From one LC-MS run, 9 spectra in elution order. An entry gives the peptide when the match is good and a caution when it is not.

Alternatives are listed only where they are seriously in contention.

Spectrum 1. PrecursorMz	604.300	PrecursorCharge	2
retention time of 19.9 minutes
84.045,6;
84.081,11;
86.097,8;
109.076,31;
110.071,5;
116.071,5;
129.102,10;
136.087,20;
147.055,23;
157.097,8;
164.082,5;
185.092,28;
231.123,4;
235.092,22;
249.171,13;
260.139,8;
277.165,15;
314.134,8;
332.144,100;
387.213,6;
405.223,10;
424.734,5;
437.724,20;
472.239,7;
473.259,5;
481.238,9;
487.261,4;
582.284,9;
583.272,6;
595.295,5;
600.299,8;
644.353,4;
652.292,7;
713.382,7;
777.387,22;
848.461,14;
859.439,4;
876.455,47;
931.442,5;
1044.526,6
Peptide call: YIQKEDVPSE
Match probability: 0.90
Other contenders: nothing close
Mods: none
Elemental formula: C53H82N12O20
Matched peaks:
E-H2O immonium 84.045
K-NH3 immonium 84.081
L/I immonium 86.097
internal-PS-CO 157.097
internal-PS 185.092
y2 235.092
y3-H2O 314.134
y3 332.144
b3 405.223
b8++ 487.261
precursor-H2O++ 595.295
b5-H2O 644.353
b6 777.387
a7 848.461
b7-NH3 859.439
b7 876.455
y8 931.442
y9 1044.526

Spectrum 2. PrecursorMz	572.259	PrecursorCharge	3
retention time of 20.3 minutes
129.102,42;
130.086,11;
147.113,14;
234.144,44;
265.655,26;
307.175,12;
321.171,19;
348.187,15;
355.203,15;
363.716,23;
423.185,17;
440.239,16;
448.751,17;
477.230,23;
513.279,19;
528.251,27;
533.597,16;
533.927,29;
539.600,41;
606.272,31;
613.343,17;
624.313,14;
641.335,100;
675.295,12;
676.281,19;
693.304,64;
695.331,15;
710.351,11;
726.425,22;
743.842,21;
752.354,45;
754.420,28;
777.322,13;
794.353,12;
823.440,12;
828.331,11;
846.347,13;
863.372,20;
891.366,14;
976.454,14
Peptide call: LNREQLS[Phospho]TSEENSK
Match probability: 0.99
Other contenders: nothing close
Mods: phosphorylation on S7
Elemental formula: C65H112N21O31P
Species: Bos taurus
Matched peaks:
y1-H2O 129.102
y1-NH3 130.086
y1 147.113
y2 234.144
b5++ 321.171
y3 348.187
y4 477.230
b4 513.279
internal-NREQ 528.251
precursor-H3PO4+++ 539.600
y5 606.272
a5 613.343
b5-NH3 624.313
b5 641.335
y6-H2O 675.295
y6-NH3 676.281
y6 693.304
y12-H3PO4++ 695.331
a6 726.425
y13-H3PO4++ 752.354
b6 754.420
y7-NH3 777.322
y7 794.353
b7-H3PO4 823.440
y8-H3PO4 863.372
y9-H3PO4 976.454

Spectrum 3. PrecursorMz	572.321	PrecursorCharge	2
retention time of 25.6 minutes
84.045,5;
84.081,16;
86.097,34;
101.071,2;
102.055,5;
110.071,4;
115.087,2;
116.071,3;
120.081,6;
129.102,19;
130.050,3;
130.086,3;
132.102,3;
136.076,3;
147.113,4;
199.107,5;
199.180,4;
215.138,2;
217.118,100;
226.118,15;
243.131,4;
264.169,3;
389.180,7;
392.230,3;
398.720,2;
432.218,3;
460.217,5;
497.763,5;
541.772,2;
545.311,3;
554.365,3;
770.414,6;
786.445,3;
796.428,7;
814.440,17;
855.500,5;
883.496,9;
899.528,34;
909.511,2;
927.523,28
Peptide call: LIDRNTTIPT
Match probability: 0.55
Other contenders: nothing close
Matched peaks:
L/I immonium 86.097
y1-H2O 102.055
y2-H2O 199.107
a2 199.180
internal-TI 215.138
y2 217.118
b7-H2O++ 398.720
a7 786.445
b7-H2O 796.428
b7 814.440
a8 899.528
b8-H2O 909.511
b8 927.523

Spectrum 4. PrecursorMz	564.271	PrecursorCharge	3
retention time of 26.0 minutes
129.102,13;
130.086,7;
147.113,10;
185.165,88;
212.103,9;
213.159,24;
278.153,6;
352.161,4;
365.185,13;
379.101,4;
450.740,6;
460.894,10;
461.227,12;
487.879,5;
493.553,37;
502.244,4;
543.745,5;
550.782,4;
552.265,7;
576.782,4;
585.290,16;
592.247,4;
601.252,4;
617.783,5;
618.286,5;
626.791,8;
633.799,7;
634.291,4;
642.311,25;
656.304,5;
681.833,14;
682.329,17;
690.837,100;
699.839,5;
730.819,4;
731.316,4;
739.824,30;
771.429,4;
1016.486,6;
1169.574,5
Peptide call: IVPNS[Phospho]AEERLHSMK
Match probability: 0.99
Other contenders: nothing close
Mods: phosphorylation on S5
Elemental formula: C68H116N21O25PS
Species: Bos taurus
Matched peaks:
y1-H2O 129.102
y1-NH3 130.086
y1 147.113
a2 185.165
internal-PN 212.103
b2 213.159
y2 278.153
y3 365.185
internal-PNS[Phospho] 379.101
y7++ 450.740
y12+++ 493.553
y4 502.244
y9++ 550.782
y10-H3PO4++ 585.290
y11-H3PO4++ 642.311
y12-H3PO4++ 690.837
y12-H2O++ 730.819
y12-NH3++ 731.316
y12++ 739.824
y6 771.429
y10-H3PO4 1169.574

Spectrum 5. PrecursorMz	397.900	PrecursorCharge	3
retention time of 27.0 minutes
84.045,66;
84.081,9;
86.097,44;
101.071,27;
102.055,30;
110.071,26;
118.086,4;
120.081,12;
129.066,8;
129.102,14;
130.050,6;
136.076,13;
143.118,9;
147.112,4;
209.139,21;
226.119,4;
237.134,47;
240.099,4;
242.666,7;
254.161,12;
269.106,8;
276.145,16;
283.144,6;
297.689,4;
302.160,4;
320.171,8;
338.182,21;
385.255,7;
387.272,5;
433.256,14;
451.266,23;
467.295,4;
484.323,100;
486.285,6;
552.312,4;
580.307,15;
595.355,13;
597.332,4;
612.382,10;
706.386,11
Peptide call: HVTLEQPRIV
Match probability: 0.99
Other contenders: nothing close
Mods: none
Elemental formula: C53H90N16O15
Matched peaks:
E-H2O immonium 84.045
L/I immonium 86.097
Q immonium 101.071
E immonium 102.055
H immonium 110.071
y1 118.086
a2 209.139
internal-QP 226.119
b2 237.134
y4++ 242.666
internal-PR 254.161
b3-H2O 320.171
b3 338.182
y3 387.272
b4-H2O 433.256
b4 451.266
y4-NH3 467.295
y4 484.323
a5 552.312
b5 580.307
y5-NH3 595.355
y5 612.382

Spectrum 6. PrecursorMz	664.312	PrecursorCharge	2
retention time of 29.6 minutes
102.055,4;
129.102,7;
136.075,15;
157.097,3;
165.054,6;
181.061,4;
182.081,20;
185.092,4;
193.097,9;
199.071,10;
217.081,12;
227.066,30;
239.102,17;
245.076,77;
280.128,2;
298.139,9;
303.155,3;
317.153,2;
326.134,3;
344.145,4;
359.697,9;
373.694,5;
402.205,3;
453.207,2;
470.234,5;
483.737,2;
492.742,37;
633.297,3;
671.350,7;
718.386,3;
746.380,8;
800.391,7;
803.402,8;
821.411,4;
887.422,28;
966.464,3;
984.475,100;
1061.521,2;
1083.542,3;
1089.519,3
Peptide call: EDVPSERYLGY
Match probability: 0.99
Other contenders: nothing close
Mods: none
Elemental formula: C59H86N14O21
Matched peaks:
a1 102.055
Y immonium 136.075
internal-PS-CO 157.097
y1 182.081
internal-PS 185.092
a2 217.081
b2-H2O 227.066
y2 239.102
b2 245.076
b3-H2O 326.134
b3 344.145
internal-PSER 470.234
y8-H2O++ 483.737
y8++ 492.742
internal-PSERY 633.297
y5 671.350
internal-PSERYL 746.380
y6 800.391
y7 887.422
y8-H2O 966.464
y8 984.475
a9 1061.521
y9 1083.542
b9 1089.519

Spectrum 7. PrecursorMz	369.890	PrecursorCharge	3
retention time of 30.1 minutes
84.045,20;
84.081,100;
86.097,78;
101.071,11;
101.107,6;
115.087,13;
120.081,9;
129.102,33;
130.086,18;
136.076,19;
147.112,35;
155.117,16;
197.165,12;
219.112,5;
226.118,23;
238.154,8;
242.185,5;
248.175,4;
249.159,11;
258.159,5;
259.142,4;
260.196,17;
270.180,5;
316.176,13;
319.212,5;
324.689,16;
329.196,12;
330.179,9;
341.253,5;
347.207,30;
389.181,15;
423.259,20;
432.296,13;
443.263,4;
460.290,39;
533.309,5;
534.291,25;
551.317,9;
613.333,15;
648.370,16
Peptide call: KFALPQYLK
Match probability: 0.99
Other contenders: nothing close
Mods: none
Elemental formula: C55H86N12O12
Species: Bos taurus
Matched peaks:
Q-NH3 immonium 84.045
K-NH3 immonium 84.081
L/I immonium 86.097
Q immonium 101.071
a1 101.107
F immonium 120.081
y1-H2O 129.102
y1-NH3 130.086
Y immonium 136.076
y1 147.112
internal-FA 219.112
internal-PQ 226.118
y2-H2O 242.185
a2 248.175
b2-H2O 258.159
b2-NH3 259.142
y2 260.196
y5-NH3++ 316.176
a3 319.212
y5++ 324.689
b3-H2O 329.196
b3-NH3 330.179
b3 347.207
internal-PQY 389.181
y3 423.259
a4 432.296
b4-NH3 443.263
b4 460.290
y4-H2O 533.309
y4-NH3 534.291
y4 551.317
y5 648.370

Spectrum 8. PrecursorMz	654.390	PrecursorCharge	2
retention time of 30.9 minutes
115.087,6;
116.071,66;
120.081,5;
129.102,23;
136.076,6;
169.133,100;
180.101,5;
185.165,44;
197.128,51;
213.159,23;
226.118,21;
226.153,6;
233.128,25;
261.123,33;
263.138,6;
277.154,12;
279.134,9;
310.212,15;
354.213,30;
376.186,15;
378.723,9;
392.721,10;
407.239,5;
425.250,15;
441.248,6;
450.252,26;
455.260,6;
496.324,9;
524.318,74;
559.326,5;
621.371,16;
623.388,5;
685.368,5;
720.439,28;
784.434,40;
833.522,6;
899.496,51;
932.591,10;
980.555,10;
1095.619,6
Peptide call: VLPVPQKAVPYP
Match probability: 0.99
Other contenders: nothing close
Mods: none
Elemental formula: C64H102N14O15
Matched peaks:
y1 116.071
Y immonium 136.076
a2 185.165
b2 213.159
y2-H2O 261.123
y2 279.134
b3 310.212
internal-PQK 354.213
y3 376.186
internal-PQKA 425.250
y8++ 450.252
internal-PQKAV 524.318
internal-PVPQKA 621.371
b8 833.522
y8 899.496
b9 932.591
y10 1095.619

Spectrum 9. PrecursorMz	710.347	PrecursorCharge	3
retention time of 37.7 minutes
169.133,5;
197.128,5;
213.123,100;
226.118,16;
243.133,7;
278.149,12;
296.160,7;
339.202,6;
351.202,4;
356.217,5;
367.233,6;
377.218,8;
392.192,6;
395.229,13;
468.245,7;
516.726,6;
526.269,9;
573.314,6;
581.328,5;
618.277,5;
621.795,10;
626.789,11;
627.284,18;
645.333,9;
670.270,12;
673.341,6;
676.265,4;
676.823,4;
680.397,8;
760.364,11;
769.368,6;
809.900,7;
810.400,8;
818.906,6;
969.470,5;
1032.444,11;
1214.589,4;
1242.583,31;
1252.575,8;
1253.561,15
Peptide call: VPQLEIVPNSAEERLHS[Phospho]M
Match probability: 0.30
Other contenders: VPQLEIVPNS[Phospho]AEERLHSM 0.25
Matched peaks, assuming the first:
a2 169.133
b2 197.128
y11-H3PO4++ 626.789
b6 680.397
y11-H3PO4 1252.575

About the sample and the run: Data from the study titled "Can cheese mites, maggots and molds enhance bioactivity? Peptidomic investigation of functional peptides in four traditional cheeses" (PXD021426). The study covers Bos taurus and Ovis aries. The sample: material: cheese; extract: water extract, Folch upper phase, C18 SPE peptides. The peptides result from digestion with trypsin. The instrument in this experiment was Q Exactive.